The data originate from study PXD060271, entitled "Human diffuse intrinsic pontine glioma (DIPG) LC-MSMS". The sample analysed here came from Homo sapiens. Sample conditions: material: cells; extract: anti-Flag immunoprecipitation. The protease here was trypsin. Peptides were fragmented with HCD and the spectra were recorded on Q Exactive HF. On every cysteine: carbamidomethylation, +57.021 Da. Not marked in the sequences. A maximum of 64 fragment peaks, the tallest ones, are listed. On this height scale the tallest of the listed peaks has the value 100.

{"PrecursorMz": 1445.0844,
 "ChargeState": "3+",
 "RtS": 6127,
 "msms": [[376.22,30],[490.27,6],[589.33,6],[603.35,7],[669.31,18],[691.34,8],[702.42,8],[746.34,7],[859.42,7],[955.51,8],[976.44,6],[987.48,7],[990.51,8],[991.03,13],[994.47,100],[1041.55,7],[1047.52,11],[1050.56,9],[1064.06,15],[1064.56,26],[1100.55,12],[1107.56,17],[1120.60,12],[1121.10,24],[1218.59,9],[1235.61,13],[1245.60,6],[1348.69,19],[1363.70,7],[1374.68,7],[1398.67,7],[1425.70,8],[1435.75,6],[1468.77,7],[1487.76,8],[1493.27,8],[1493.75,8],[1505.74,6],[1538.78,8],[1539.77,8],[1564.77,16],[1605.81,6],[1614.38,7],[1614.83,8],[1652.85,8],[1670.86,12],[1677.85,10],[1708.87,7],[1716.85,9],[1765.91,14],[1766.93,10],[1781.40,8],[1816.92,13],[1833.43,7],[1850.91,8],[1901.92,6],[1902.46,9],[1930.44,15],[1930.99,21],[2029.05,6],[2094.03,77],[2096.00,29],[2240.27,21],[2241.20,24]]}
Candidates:
1. VLYVGGLAEEVDDKVLHAAFIPFGDITDIQIPLDYETEK - 90%
Mods: none | Calculated mass: 4332.2093 Da | Precursor mass error: +5.1 ppm | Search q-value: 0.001 | From protein: Peptidyl-prolyl cis-trans isomerase E (PPIE, Q9UNP9) | Position in protein: 7-45 | Measured neutral mass: 4332.231 Da | Residues whose order the peaks leave open: V1-Y3, V4-G6, A8-A19, P22-D25, P32-D34, Y35-K39
Peak labels: 376.22 -> b3 | 589.33 -> b6 | 669.31 -> y5 | 702.42 -> b7 | 990.51 -> b19^2 | 994.47 -> y8 | 1047.52 -> y18^2 | 1064.06 -> b20^2 | 1064.56 -> b20^2 13C | 1107.56 -> y9 | 1120.60 -> b21^2 | 1121.10 -> b21^2 13C | 1218.59 -> y10-NH3 | 1235.61 -> y10 | 1348.69 -> y11 | 1435.75 -> b27^2 | 1493.27 -> b28^2 | 1564.77 -> y13 | 1677.85 -> y14 | 1766.93 -> b33-NH3^2 | 2094.03 -> y18